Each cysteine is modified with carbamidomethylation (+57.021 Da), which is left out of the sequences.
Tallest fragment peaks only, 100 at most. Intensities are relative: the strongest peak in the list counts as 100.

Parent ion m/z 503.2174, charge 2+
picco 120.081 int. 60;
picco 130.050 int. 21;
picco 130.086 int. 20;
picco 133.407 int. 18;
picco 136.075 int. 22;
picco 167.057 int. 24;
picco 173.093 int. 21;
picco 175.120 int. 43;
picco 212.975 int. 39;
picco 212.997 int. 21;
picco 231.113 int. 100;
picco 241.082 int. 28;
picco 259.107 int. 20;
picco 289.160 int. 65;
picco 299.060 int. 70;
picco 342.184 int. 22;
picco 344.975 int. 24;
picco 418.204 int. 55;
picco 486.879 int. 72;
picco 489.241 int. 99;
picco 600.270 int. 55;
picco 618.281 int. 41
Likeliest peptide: [Gln->pyro-Glu]-QFEEAENR (99%)
Mods: cyclisation to pyroglutamate on the N-terminus
Molecular formula: C42H60N12O17
Backbone bonds with an ion: 6 of 7
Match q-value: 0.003
Taxon: Enterococcus faecalis
Observed mass: 1004.420 Da
Ions assigned: 120.081 -> immonium F | 175.120 -> y1 | 231.113 -> a2 | 259.107 -> b2 | 289.160 -> y2 | 418.204 -> y3 | 489.241 -> y4 | 600.270 -> y5-H2O | 618.281 -> y5

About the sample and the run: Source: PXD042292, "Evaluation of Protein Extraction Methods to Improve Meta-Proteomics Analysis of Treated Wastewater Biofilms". Enzyme used for proteolysis: trypsin. Mass spectrometer used: Q Exactive HF.